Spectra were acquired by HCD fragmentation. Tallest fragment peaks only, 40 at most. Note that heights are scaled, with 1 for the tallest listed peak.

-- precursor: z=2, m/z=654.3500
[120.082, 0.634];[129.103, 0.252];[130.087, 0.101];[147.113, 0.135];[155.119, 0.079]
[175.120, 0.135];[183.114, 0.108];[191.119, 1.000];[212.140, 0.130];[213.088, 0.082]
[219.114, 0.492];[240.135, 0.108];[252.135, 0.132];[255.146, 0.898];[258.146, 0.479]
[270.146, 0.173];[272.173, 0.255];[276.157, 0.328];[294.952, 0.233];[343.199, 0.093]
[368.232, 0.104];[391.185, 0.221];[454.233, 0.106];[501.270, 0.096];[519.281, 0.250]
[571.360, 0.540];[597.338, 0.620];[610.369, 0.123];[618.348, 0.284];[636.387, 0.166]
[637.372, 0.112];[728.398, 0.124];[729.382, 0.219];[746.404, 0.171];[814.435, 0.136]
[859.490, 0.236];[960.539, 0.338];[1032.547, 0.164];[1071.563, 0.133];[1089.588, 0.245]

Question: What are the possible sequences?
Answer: AFETLQVKDEK 99%

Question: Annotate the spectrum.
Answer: imm(F) at 120.082, y1-H2O at 129.103, y1-NH3 at 130.087, y1 at 147.113, a2 at 191.119, b2 at 219.114, y2-H2O at 258.146, y2 at 276.157, internal-TLQ at 343.199, y3 at 391.185, y4-H2O at 501.270, y4 at 519.281, y5 at 618.348, y6-H2O at 728.398, y6-NH3 at 729.382, y6 at 746.404, y7 at 859.490, y8 at 960.539, b9 at 1032.547, y9-H2O at 1071.563, y9 at 1089.588